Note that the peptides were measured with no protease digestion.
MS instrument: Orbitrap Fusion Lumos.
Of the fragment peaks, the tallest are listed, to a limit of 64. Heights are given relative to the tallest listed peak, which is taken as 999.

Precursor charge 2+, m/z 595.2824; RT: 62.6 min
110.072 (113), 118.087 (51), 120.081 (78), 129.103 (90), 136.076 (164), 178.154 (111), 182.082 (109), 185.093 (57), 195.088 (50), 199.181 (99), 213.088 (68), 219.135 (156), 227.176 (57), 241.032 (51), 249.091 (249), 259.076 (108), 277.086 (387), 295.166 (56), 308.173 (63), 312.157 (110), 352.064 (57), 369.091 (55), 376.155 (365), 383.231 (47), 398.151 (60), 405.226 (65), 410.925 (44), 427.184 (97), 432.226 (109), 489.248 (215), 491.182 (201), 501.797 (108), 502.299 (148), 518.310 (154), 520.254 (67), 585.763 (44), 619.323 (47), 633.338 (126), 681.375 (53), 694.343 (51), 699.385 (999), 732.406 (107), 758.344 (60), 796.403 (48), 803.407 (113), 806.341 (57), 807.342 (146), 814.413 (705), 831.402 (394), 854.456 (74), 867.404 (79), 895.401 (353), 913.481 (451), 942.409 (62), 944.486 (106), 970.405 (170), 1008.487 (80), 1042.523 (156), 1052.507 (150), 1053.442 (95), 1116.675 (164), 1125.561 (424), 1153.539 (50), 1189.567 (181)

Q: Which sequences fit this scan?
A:
#1 M(+15.99)EVDPIGHLY (prob. 99%)

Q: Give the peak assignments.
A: 110.072 -> immonium H, 136.076 -> immonium Y, 182.082 -> y1, 195.088 -> int. GH, 213.088 -> b2-CH4SO, 249.091 -> a2, 259.076 -> b2-H2O, 277.086 -> b2, 295.166 -> y2, 308.173 -> int. IGH, 312.157 -> b3-CH4SO, 376.155 -> b3, 405.226 -> int. PIGH, 427.184 -> b4-CH4SO, 432.226 -> y3, 489.248 -> y4, 491.182 -> b4, 518.310 -> int. PIGHL, 694.343 -> b7-CH4SO, 699.385 -> y6, 758.344 -> b7, 796.403 -> y7-H2O, 814.413 -> y7, 831.402 -> b8-CH4SO, 867.404 -> a8, 895.401 -> b8, 913.481 -> y8, 944.486 -> b9-CH4SO, 1008.487 -> b9, 1042.523 -> y9, 1189.567 -> precursor

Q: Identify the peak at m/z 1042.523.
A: That's y9 at m/z 1042.523, in other words the last 9 residues (EVDPIGHLY), charge 1+.